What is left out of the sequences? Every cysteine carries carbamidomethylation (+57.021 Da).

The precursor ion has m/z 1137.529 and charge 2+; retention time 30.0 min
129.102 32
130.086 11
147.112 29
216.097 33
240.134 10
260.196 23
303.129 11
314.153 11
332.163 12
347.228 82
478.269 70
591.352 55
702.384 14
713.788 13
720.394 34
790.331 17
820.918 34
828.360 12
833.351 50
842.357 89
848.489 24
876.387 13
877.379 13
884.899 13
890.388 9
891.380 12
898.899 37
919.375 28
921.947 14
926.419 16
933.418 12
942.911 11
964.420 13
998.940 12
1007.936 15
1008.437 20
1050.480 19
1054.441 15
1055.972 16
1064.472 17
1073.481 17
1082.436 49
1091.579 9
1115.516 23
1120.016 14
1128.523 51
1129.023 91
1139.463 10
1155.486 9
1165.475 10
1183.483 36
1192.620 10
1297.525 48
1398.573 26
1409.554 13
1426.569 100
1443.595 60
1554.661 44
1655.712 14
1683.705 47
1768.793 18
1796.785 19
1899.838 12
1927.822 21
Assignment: TNSESDREYTNEKELMSLK
Estimated probability: 0.99
Explained intensity: 85% | Bond coverage: 16 of 18 | Observed mass: 2273.043 Da
Assigned peaks:
129.102 32 y1-H2O
130.086 11 y1-NH3
147.112 29 y1
216.097 33 b2
240.134 10 unknown
260.196 23 y2
303.129 11 b3
314.153 11 int. LMS-H2O
332.163 12 int. LMS
347.228 82 y3
478.269 70 y4
591.352 55 y5
702.384 14 y6-H2O
713.788 13 b12(2+)
720.394 34 y6
790.331 17 b7
820.918 34 y13(2+)
828.360 12 unknown
833.351 50 b14-H2O(2+)
842.357 89 b14(2+)
848.489 24 y7
876.387 13 unknown
877.379 13 unknown
884.899 13 unknown
890.388 9 b15-NH3(2+)
891.380 12 a8
898.899 37 b15(2+)
919.375 28 b8
921.947 14 y15(2+)
926.419 16 unknown
933.418 12 unknown
942.911 11 unknown
964.420 13 b16(2+)
998.940 12 unknown
1007.936 15 b17(2+)
1008.437 20 b17(2+)+i
1050.480 19 unknown
1054.441 15 a9
1055.972 16 b18-NH3(2+)
1064.472 17 b18(2+)
1073.481 17 unknown
1082.436 49 b9
1091.579 9 y9
1115.516 23 unknown
1120.016 14 unknown
1128.523 51 precursor-H2O(2+)
1129.023 91 precursor-NH3(2+)
1139.463 10 unknown
1155.486 9 a10
1165.475 10 b10-H2O
1183.483 36 b10
1192.620 10 y10
1297.525 48 b11
1398.573 26 a12
1409.554 13 b12-NH3
1426.569 100 b12
1443.595 60 unknown
1554.661 44 b13
1655.712 14 a14
1683.705 47 b14
1768.793 18 a15
1796.785 19 b15
1899.838 12 a16
1927.822 21 b16

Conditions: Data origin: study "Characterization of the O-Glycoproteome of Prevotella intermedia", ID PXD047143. organism=Prevotella intermedia ATCC 25611 = DSM 20706. Experimental condition: strain: ATCC 25611. Digestion: trypsin. Data acquired on Orbitrap Fusion Lumos.